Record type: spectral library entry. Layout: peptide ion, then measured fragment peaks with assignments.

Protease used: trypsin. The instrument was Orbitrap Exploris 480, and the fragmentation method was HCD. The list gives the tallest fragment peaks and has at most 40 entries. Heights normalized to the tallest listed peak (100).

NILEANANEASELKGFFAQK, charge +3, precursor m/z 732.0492
'120.081','9' (F immonium);
'129.103','17' (y1-H2O);
'136.077','6';
'147.114','7' (y1);
'155.119','8';
'183.114','12';
'200.140','100' (a2);
'213.161','5';
'215.141','6' (int. LE-CO);
'228.135','43' (b2);
'243.135','9' (int. LE);
'315.133','5' (int. EAN);
'341.217','11' (b3);
'346.212','7' (y3);
'493.279','6' (y4);
'576.830','7';
'627.388','5';
'697.372','14' (y6);
'734.879','5' (y13(2+));
'735.387','6' (y13(2+)+i);
'825.470','8' (y7);
'827.422','14' (y15(2+));
'848.448','19';
'862.941','21' (y16(2+));
'918.945','9' (y17-NH3(2+));
'927.463','19' (y17(2+));
'932.919','6';
'975.491','6' (y18-NH3(2+));
'977.063','5';
'977.516','8';
'984.003','25' (y18(2+));
'984.505','36' (y18(2+)+i);
'1024.492','5';
'1067.589','6' (y9);
'1124.556','13';
'1154.624','14' (y10);
'1223.637','12';
'1225.663','9' (y11);
'1336.720','7';
'1469.748','5'
How sure: 99%

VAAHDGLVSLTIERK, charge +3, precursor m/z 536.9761
'110.072','17' (H immonium);
'120.081','27';
'129.103','42' (y1-H2O);
'136.076','21';
'141.067','10';
'143.119','16' (a2);
'147.114','14' (y1);
'159.077','76';
'166.000','61';
'167.996','50';
'171.114','10' (b2);
'175.120','16';
'187.072','27';
'212.104','19';
'251.018','10';
'255.147','9';
'272.173','24';
'301.131','11';
'323.701','10' (y5(2+));
'386.217','16';
'443.674','15';
'487.265','62';
'516.244','16';
'545.344','19' (y4);
'634.333','25';
'646.393','47' (y5);
'647.386','10';
'664.342','30' (b7);
'686.351','22';
'691.356','79';
'759.475','13' (y6);
'763.414','12' (b8);
'832.445','22';
'846.509','22' (y7);
'850.446','11' (b9);
'885.344','22';
'886.345','100';
'891.404','10';
'892.424','10';
'900.384','18'
How sure: 99%